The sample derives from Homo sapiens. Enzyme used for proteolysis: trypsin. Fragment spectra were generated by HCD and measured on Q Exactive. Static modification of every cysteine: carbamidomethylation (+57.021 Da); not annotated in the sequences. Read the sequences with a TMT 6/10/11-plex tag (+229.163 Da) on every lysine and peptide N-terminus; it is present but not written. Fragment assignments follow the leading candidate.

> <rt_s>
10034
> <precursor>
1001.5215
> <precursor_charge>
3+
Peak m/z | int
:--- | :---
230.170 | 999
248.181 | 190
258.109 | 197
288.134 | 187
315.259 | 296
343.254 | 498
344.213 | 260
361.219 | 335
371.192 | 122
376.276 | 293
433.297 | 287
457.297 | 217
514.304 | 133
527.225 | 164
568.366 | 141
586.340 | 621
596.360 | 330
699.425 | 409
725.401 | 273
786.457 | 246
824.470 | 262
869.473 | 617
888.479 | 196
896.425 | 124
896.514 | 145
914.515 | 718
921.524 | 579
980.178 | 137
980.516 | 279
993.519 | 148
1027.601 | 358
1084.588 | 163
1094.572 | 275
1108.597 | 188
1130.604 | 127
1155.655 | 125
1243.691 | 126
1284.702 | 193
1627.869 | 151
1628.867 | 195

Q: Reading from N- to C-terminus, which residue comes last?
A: K, that is, lysine.

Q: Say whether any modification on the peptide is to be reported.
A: Yes. Modification entry: oxidation on M14.

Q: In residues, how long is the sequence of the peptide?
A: Length: 21 residues.

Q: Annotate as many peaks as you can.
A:
230.170 intact tag
258.109 internal QE
344.213 b1
371.192 internal IQE
376.276 y1
433.297 y2
457.297 b2
586.340 b3
596.360 y3
699.425 b4
725.401 y4
786.457 b5
824.470 y5
914.515 b6
921.524 y6
980.178 precursor-CH4SO³⁺
980.516 precursor-CH4SO³⁺ isotope
1027.601 b7
1084.588 y7
1155.655 b8
1284.702 b9

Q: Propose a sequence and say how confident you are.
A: NLELSQIQEIVDCM(ox)YPVEYGK
ID confidence: 0.90
Lower-ranked matches: none close

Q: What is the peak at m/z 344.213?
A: The signal at m/z 344.213 corresponds to b1, namely the first residue (N), charge 1+.

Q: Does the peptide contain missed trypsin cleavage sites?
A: Missed sites: 0.